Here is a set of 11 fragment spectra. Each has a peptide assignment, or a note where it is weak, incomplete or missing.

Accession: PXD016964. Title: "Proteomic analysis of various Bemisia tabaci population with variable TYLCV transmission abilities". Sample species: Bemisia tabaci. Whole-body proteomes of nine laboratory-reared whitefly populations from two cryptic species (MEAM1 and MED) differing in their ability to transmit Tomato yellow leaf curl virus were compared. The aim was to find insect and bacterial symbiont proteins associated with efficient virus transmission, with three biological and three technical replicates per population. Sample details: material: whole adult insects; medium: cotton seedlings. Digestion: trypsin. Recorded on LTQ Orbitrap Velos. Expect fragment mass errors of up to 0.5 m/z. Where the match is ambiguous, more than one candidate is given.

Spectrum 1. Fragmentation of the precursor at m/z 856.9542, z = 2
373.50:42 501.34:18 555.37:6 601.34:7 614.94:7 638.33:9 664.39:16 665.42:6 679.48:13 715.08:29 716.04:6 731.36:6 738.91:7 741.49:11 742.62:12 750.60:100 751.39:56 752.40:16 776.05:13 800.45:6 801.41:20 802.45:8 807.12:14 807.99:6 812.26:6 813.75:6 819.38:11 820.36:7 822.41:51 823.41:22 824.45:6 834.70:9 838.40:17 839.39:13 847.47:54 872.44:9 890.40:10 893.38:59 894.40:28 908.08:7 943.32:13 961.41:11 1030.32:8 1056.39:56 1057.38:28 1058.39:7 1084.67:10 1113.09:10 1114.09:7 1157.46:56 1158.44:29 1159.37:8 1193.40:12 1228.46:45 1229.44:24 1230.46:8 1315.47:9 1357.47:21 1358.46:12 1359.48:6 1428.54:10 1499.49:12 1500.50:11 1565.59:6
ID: VIAAEATYAASYKPEK selected as M+1
Estimated confidence: confident, 99%
PTMs: none
Peak annotations:
373.50  y3
501.34  y4
555.37  b6
614.94  y11^2
638.33  b7-H2O
664.39  y5
665.42  y5 iso1
679.48  y12^2
715.08  y13^2
741.49  y14-H2O^2
750.60  y14^2
801.41  b8-H2O
802.45  b8-H2O iso1
807.12  y15^2
819.38  b8
820.36  b8 iso1
822.41  y7
823.41  y7 iso1
847.47  parent-H2O^2
872.44  b9-H2O
890.40  b9
893.38  y8
894.40  y8 iso1
943.32  b10-H2O
961.41  b10
1030.32  b11-H2O
1056.39  y9
1057.38  y9 iso1
1157.46  y10
1158.44  y10 iso1
1193.40  b12-H2O
1228.46  y11
1229.44  y11 iso1
1357.47  y12
1358.46  y12 iso1
1428.54  y13
1499.49  y14
1500.50  y14 iso1
1565.59  b15

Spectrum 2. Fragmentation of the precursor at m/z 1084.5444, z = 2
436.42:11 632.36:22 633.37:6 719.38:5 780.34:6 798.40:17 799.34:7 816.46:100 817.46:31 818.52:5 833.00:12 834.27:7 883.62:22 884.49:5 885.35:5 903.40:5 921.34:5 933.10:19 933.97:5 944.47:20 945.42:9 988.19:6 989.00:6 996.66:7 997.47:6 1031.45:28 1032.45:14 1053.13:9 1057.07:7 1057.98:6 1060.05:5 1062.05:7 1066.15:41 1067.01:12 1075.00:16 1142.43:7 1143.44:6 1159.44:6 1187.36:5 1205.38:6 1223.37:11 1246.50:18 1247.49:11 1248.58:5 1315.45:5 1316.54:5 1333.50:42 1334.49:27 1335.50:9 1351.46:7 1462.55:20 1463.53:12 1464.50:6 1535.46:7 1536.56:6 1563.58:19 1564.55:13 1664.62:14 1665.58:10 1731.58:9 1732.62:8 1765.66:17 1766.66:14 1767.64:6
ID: SSQVTTTESSQSKPSPVTSTK selected as M+1
Estimated confidence: confident, 99%
PTMs: none
Taxon: Bemisia tabaci
Peak annotations:
632.36  y6
633.37  y6 iso1
719.38  y7
798.40  y8-H2O
816.46  y8
817.46  y8 iso1
833.00  y16^2
834.27  b8
883.62  y17^2
903.40  b9-H2O
921.34  b9
933.10  y18^2
944.47  y9
945.42  y9 iso1
1031.45  y10
1032.45  y10 iso1
1075.00  parent-H2O^2
1142.43  y11-NH3
1143.44  y11-NH3 iso1
1159.44  y11
1205.38  b12-H2O
1223.37  b12
1246.50  y12
1247.49  y12 iso1
1315.45  y13-H2O
1333.50  y13
1351.46  b13
1462.55  y14
1463.53  y14 iso1
1535.46  b15
1536.56  b15 iso1
1563.58  y15
1564.55  y15 iso1
1664.62  y16
1665.58  y16 iso1
1731.58  b17
1732.62  b17 iso1
1765.66  y17
1766.66  y17 iso1

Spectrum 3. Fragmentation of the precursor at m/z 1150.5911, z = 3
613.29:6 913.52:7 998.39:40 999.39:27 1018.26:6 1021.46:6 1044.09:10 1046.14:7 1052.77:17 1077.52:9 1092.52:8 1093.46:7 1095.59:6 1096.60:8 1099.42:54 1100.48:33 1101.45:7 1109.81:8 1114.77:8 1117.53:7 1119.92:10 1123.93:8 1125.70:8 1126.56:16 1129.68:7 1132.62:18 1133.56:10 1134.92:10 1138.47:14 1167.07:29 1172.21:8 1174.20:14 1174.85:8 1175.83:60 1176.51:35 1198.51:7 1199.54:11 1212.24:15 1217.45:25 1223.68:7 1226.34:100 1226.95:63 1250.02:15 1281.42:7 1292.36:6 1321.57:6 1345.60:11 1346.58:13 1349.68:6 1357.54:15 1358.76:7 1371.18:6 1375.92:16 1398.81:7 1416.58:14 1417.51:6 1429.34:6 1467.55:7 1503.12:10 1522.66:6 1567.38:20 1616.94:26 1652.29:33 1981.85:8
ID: HPVGISAFN(+0.98)ISYSDAGLFGVAFVTPGQQAAEVAK
Estimated confidence: possible, 60%
Next best: HPVGISAFNISYSDAGLFGVAFVTPGQQAAEVAK selected as M+1 - unlikely, 5%; something unlisted - unlikely, 35%
Peak annotations (top candidate):
998.39  y10
999.39  y10 iso1
1044.09  b21-H2O^2
1052.77  b21^2
1099.42  y11
1100.48  y11 iso1
1117.53  b22-H2O^2
1126.56  b22^2
1167.07  b23-H2O^2
1175.83  b23^2
1198.51  y12
1217.45  b24-H2O^2
1226.34  b24^2
1321.57  y26^2
1345.60  y13
1346.58  a13
1357.54  b13-NH3
1416.58  y14
1417.51  y14 iso1
1503.12  b30^2
1567.38  b31^2
1616.94  b32^2
1652.29  b33^2

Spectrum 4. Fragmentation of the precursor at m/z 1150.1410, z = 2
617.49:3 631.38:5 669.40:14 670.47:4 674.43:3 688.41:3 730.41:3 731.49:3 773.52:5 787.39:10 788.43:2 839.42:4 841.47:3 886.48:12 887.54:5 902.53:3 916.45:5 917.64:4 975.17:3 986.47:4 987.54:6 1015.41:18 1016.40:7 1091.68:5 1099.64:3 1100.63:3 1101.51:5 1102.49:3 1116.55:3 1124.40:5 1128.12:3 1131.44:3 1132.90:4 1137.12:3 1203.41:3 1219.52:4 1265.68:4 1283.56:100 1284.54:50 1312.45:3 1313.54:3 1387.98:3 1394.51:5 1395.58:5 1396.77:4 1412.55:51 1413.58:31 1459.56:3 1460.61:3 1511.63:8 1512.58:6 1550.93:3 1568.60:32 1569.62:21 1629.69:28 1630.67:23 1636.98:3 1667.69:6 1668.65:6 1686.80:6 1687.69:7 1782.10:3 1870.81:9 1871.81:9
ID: LVAYAIVGVEPSIM(+15.99)GIGPSPAIK selected as M+1
Estimated confidence: confident, 99%
PTMs: oxidation on M14
Taxon: Bemisia tabaci
Peak annotations:
669.40  y7
670.47  y7 iso1
730.41  b7
787.39  b8
788.43  b8 iso1
839.42  y9
886.48  b9
887.54  b9 iso1
986.47  y10
987.54  a10
1015.41  b10
1016.40  b10 iso1
1283.56  y13
1284.54  y13 iso1
1312.45  b13
1394.51  y14-H2O
1412.55  y14
1413.58  y14 iso1
1459.56  b14
1460.61  b14 iso1
1511.63  y15
1512.58  y15 iso1
1568.60  y16
1569.62  y16 iso1
1629.69  b16
1630.67  b16 iso1
1667.69  y17
1686.80  b17
1687.69  b17 iso1
1870.81  b19
1871.81  b19 iso1

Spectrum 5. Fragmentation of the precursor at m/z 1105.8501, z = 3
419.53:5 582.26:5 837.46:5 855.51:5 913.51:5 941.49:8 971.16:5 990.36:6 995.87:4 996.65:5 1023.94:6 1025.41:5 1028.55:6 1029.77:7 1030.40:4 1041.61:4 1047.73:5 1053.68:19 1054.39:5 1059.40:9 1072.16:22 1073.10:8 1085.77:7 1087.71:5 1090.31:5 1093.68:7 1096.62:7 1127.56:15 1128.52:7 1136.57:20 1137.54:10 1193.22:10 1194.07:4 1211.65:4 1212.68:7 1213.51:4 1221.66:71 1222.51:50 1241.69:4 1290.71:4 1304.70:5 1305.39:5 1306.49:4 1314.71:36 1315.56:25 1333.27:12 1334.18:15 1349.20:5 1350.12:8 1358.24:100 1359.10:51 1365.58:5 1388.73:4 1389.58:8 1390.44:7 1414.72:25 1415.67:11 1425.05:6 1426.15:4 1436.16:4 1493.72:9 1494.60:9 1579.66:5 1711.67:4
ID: GVGDGTISWGLESDDDMTLTHWTGMIIGPPR selected as M+1
Estimated confidence: confident, 99%
PTMs: none
Taxon: Bemisia tabaci
Peak annotations:
582.26  b7-H2O
913.51  y16^2
941.49  y9
1025.41  b11-H2O
1053.68  y29^3
1072.16  y19^2
1127.56  y10
1128.52  y10 iso1
1136.57  y20^2
1193.22  y21^2
1221.66  y22^2
1241.69  b13-H2O
1314.71  y23^2
1358.24  y24^2
1365.58  y12
1388.73  b26^2
1414.72  y25^2
1436.16  b27-H2O^2
1493.72  y27^2

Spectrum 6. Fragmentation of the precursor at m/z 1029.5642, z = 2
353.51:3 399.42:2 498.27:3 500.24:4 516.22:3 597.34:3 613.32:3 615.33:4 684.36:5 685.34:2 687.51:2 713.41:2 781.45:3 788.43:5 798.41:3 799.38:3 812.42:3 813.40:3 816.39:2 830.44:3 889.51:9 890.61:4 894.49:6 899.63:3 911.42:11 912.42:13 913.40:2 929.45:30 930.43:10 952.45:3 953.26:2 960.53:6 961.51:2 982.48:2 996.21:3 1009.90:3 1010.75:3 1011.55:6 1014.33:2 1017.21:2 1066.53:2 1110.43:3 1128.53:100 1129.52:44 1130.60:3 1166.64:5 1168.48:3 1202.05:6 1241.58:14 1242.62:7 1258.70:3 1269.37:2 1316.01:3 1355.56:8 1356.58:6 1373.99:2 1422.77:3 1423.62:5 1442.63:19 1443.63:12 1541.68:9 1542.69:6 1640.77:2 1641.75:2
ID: TDTVVVSNLPAATTWQLLK selected as M+1
Estimated confidence: confident, 99%
PTMs: none
Taxon: Bemisia tabaci
Peak annotations:
498.27  b5-H2O
516.22  b5
597.34  b6-H2O
615.33  b6
684.36  b7-H2O
685.34  b7-H2O iso1
687.51  y5
798.41  b8-H2O
799.38  b8-NH3
816.39  b8
889.51  y7
890.61  y7 iso1
911.42  b9-H2O
912.42  b9-NH3
913.40  b9-NH3 iso1
929.45  b9
930.43  b9 iso1
960.53  y8
961.51  y8 iso1
1110.43  y10-H2O
1128.53  y10
1129.52  y10 iso1
1168.48  b12
1241.58  y11
1242.62  y11 iso1
1269.37  b13
1355.56  y12
1356.58  y12 iso1
1442.63  y13
1443.63  y13 iso1
1541.68  y14
1542.69  y14 iso1

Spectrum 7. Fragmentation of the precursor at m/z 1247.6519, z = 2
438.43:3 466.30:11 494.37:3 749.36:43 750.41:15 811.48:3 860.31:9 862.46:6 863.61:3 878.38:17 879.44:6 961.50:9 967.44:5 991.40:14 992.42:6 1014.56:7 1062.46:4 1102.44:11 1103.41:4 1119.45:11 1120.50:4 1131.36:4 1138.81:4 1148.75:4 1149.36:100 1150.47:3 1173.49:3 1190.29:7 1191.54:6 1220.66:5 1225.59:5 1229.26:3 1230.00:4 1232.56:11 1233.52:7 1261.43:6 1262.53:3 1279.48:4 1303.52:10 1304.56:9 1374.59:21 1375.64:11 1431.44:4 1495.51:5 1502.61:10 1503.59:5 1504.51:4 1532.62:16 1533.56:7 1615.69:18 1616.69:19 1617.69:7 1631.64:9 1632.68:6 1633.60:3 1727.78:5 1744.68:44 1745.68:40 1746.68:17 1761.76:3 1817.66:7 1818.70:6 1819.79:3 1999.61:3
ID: THNIPLGEVTQALQLEPSAFEAK selected as M+1
Estimated confidence: probable, 95%
PTMs: none
Taxon: Bemisia tabaci
Peak annotations:
466.30  b4
494.37  y4
749.36  y7
750.41  y7 iso1
860.31  y8-H2O
862.46  b8
863.61  b8 iso1
878.38  y8
879.44  y8 iso1
961.50  b9
991.40  y9
992.42  y9 iso1
1014.56  y19^2
1062.46  b10
1102.44  y10-NH3
1103.41  y10-NH3 iso1
1119.45  y10
1120.50  y10 iso1
1173.49  b11-NH3
1190.29  b11
1232.56  y11
1261.43  b12
1262.53  b12 iso1
1303.52  y12
1304.56  y12 iso1
1374.59  b13
1375.64  b13 iso1
1431.44  y13
1502.61  b14
1503.59  b14 iso1
1532.62  y14
1533.56  y14 iso1
1615.69  b15
1616.69  b15 iso1
1631.64  y15
1632.68  y15 iso1
1727.78  b16-NH3
1744.68  b16
1745.68  b16 iso1
1817.66  y17
1818.70  y17 iso1

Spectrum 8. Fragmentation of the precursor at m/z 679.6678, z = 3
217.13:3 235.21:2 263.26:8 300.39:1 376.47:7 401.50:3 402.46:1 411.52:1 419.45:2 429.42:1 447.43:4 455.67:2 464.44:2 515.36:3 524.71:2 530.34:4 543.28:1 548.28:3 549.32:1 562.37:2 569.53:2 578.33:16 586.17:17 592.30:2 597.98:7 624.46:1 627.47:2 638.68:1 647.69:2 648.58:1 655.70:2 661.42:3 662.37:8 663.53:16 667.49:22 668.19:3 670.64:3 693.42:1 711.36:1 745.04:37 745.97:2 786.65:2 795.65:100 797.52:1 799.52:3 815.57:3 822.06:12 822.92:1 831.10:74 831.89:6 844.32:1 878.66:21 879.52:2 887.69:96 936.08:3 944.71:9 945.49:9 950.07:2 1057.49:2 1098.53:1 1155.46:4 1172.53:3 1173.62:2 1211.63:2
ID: FDLATYMAEQLDQVVHR selected as M+1
Estimated confidence: confident, 98%
PTMs: none
Taxon: Bemisia tabaci
Peak annotations:
235.21  a2
263.26  b2
376.47  b3
447.43  b4
530.34  b5-H2O
548.28  b5
549.32  b5 iso1
586.17  b10^2
597.98  y10^2
663.53  y11^2
745.04  y12^2
795.65  y13^2
822.06  y14-H2O^2
831.10  y14^2
878.66  y15-H2O^2
887.69  y15^2
936.08  y16-H2O^2

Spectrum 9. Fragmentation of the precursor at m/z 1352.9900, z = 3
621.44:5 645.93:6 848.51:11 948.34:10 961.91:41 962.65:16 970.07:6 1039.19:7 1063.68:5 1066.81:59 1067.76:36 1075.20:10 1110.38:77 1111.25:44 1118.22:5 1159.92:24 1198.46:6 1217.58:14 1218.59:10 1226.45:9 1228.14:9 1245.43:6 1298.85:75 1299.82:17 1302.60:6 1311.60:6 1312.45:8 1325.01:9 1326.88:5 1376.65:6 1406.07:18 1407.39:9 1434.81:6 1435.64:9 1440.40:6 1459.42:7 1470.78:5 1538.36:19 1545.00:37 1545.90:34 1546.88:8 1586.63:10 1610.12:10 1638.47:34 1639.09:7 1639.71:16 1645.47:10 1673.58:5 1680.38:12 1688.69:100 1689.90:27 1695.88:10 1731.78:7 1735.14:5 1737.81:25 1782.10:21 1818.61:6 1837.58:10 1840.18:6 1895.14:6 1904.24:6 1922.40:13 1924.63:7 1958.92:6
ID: TM(+15.99)EDSVTGEC(+45.99)ETLYDVSPLPEITLQ(+0.98)TRPWLVPFPK selected as M+2
Estimated confidence: possible, 60%
Next best: TM(+15.99)EDSVTGEC(+45.99)ETLYDVSPLPEITLQTRPWLVPFPK selected as M+3 - unlikely, 30%
Peak annotations (top candidate):
948.34  b9-H2O
961.91  b17^2
1066.81  b19^2 or y18^2
1110.38  y19^2
1217.58  y21^2
1226.45  b11-H2O
1298.85  y22^2
1406.07  y24^2
1440.40  b13-H2O
1470.78  y25^2
1545.00  y26^2
1610.12  y27^2
1638.47  y28^2
1688.69  y29^2
1735.14  b30^2
1782.10  y31^2
1895.14  y33-H2O^2
1904.24  y33^2

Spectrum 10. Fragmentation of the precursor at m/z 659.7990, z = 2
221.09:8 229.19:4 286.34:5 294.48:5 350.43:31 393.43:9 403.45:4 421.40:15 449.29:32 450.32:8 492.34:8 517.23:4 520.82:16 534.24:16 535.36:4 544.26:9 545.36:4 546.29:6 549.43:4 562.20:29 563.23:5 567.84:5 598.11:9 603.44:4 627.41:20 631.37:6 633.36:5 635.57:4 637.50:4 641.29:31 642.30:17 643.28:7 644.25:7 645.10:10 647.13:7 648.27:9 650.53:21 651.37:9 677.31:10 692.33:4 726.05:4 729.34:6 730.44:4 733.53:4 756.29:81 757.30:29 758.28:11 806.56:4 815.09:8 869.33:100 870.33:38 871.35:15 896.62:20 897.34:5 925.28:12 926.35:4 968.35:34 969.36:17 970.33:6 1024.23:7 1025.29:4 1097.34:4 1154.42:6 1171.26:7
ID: YGEVIDC(+45.99)VVM(+15.99)K selected as M+1
Estimated confidence: confident, 99%
PTMs: methylthio (MMTS) blocking on C7 and oxidation on M10
Taxon: Bemisia tabaci
Peak annotations:
221.09  b2
350.43  b3
393.43  y3
449.29  b4
450.32  b4 iso1
492.34  y4
534.24  a5
544.26  b5-H2O
545.36  b5-H2O iso1
549.43  y9^2
562.20  b5
563.23  b5 iso1
641.29  y5
642.30  y5 iso1
650.53  parent-H2O^2
677.31  b6
756.29  y6
757.30  y6 iso1
869.33  y7
870.33  y7 iso1
897.34  a8
925.28  b8
926.35  b8 iso1
968.35  y8
969.36  y8 iso1
1097.34  y9

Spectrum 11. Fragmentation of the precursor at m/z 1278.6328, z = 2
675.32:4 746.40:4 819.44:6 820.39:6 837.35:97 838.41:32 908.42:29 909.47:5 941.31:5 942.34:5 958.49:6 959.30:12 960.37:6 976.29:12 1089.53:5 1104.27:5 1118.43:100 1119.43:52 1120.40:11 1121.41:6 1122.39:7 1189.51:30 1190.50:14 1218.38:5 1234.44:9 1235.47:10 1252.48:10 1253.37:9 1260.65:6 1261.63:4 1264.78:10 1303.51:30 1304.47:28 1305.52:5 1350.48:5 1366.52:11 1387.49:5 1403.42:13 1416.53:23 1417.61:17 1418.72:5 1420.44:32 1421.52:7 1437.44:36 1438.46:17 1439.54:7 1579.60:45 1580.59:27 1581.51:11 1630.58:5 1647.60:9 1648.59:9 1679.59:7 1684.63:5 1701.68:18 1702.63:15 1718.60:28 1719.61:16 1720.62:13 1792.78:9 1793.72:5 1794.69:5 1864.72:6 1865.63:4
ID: GQYTGNAANVYIN(+0.98)APLAPGQYTSGK
Estimated confidence: likely, 80%
Next best: GQYTGNAANVYINAPLAPGQYTSGK selected as M+1 - unlikely, 10%
Peak annotations (top candidate):
837.35  y8
838.41  y8 iso1
908.42  y9
909.47  y9 iso1
959.30  b10-NH3
960.37  b10-NH3 iso1
976.29  b10
1118.43  y11
1119.43  y11 iso1
1122.39  b11-NH3
1189.51  y12
1190.50  y12 iso1
1234.44  b12-H2O
1235.47  b12-NH3
1252.48  b12
1253.37  b12 iso1
1304.47  y13
1305.52  y13 iso1
1350.48  b13-NH3
1417.61  y14
1418.72  y14 iso1
1420.44  b14-H2O
1630.58  b16-H2O
1679.59  y16
1701.68  b17-H2O
1864.72  y18
1865.63  y18 iso1